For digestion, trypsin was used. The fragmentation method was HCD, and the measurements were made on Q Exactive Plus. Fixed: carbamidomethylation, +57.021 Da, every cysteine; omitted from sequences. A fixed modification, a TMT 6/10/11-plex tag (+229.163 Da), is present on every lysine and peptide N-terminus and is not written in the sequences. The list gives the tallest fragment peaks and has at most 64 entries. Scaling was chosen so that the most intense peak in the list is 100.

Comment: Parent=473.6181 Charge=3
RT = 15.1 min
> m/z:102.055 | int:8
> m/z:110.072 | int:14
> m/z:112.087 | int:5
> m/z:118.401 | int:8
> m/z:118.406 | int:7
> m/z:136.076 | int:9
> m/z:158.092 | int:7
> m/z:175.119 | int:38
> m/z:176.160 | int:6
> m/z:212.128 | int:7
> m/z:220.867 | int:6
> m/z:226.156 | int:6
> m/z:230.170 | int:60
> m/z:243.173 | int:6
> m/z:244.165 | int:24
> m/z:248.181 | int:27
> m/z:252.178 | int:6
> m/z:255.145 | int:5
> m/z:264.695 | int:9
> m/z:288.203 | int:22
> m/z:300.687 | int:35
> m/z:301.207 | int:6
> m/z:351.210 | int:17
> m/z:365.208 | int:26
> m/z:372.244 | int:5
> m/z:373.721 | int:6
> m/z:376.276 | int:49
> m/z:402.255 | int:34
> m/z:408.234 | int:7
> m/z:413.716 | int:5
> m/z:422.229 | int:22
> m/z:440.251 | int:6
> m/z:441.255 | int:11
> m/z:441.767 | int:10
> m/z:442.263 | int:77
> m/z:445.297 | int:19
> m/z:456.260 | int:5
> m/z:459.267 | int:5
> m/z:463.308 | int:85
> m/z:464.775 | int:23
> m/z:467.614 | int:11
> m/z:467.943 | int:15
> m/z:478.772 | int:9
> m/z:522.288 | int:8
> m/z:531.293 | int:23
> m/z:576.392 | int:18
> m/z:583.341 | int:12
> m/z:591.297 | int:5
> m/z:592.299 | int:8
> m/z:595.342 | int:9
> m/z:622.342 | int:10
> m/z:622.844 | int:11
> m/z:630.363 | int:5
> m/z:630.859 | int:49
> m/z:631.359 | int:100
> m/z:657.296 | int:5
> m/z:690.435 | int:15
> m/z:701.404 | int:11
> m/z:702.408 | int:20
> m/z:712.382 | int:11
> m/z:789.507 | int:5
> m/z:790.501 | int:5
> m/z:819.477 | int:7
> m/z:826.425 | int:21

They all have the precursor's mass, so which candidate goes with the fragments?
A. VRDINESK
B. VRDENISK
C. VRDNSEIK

Candidate B: VRDENISK. Matching b and y ions: 7 for A, 11 for B and 5 for C.

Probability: 0.99
Matched peaks: 102.055 (imm(E)) | 112.087 (imm(R-NH3)) | 230.170 (whole tag) | 243.173 (b2²⁺) | 300.687 (b3²⁺) | 365.208 (b4²⁺) | 376.276 (y1) | 413.716 (b5-NH3²⁺) | 422.229 (b5²⁺) | 445.297 (y2-H2O) | 463.308 (y2) | 467.614 (p-H2O³⁺) | 467.943 (p-NH3³⁺) | 478.772 (b6²⁺) | 522.288 (b7²⁺) | 576.392 (y3) | 583.341 (b3-NH3) | 690.435 (y4) | 712.382 (b4-NH3) | 819.477 (y5) | 826.425 (b5-NH3)